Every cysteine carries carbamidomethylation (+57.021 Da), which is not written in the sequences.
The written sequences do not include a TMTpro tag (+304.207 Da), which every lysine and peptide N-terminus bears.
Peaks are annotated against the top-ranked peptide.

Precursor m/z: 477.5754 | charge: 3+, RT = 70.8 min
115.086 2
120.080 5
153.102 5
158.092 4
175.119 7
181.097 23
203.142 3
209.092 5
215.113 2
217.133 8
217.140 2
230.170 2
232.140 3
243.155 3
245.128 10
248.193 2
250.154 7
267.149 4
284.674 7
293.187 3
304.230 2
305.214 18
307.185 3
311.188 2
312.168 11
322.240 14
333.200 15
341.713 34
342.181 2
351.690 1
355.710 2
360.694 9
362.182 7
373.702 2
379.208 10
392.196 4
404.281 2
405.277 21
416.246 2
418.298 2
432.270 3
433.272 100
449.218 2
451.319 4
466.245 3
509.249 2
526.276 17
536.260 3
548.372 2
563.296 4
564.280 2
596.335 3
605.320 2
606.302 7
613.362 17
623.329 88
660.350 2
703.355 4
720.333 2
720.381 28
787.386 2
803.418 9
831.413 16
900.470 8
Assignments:
175.119,y1 +R
232.140,y2 +G
379.208,y3 +F
526.276,y4 +F
623.329,y5 +P
312.168,y5²⁺
720.381,y6 +P
360.694,y6²⁺
433.272,b1 +Q
158.092,y1-NH3
215.113,y2-NH3
362.182,y3-NH3
509.249,y4-NH3
606.302,y5-NH3
703.355,y6-NH3
803.418,y7-H3PO4
900.470,y8-H3PO4
613.362,b3-H3PO4
405.277,a1
217.133,internal-PF-CO
245.128,internal-PF
342.181,internal-PPF
392.196,internal-PFF
449.218,internal-PFFG
120.080,Imm-F
305.214,cleaved tag
Putative peptide: QPT(+79.97)PPFFGR
Assignment confidence: 0.99
Competing matches: none
Elemental formula: C58[13C]7H97N14[15N]2O18P; Calculated monoisotopic mass: 1429.7080 Da; Precursor mass error: -2.5 ppm; Explained intensity: 67%; Bond coverage: 7 of 8; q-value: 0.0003; Measured neutral mass: 1429.704 Da

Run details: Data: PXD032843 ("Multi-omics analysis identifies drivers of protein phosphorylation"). This one is from Mus musculus. Conditions of this sample: strain: Collaborative Cross strains (mixed in multiplex); material: heart; treatment: fasted 6 hours; extract: Fe-NTA phosphopeptide enrichment; multiplexed samples: male and female mice of 58 Collaborative Cross strains plus pooled reference. Proteins were proteolysed with trypsin. For these spectra the fragmentation method was HCD.